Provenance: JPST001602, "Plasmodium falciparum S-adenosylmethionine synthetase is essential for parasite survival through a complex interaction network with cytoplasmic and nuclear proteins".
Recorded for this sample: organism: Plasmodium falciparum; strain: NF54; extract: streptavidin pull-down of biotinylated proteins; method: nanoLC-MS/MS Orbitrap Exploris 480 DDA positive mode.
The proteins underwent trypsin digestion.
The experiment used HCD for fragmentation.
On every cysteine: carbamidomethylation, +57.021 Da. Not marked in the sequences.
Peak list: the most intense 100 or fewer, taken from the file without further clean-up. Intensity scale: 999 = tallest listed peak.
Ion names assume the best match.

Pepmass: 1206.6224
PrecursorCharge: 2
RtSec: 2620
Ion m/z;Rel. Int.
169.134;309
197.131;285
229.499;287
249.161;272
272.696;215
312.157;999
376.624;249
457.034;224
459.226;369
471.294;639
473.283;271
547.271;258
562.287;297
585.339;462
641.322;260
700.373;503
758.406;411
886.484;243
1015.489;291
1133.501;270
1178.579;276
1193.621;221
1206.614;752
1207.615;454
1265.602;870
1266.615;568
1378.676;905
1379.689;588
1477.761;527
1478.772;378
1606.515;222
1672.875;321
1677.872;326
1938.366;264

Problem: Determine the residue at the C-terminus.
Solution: Residue: lysine (K).

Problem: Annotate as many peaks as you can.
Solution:
- y4, 471.29
- y5, 585.34
- y6, 700.37
- y8, 886.48
- y9, 1015.49
- y10, 1178.58
- y11, 1265.60
- y12, 1378.68
- y13, 1477.76
- y15, 1677.87
- b4, 473.28
- a2, 249.16
- int. PV-CO, 169.13
- int. PV, 197.13
- int. PVD, 312.16
- int. PVDF, 459.23
- y11 M+1, 1266.62
- y12 M+1, 1379.69
- y13 M+1, 1478.77

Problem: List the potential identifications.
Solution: YIPVDFSLVISYESVDNPNIK
Assignment confidence: near certain

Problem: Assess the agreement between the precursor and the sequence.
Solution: Against the calculated m/z of 1206.6203, the error is +1.7 ppm.

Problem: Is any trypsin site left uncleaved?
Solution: Count: 0.

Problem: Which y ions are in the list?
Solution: y4, y5, y6, y8, y9, y10, y11, y12, y13 and y15.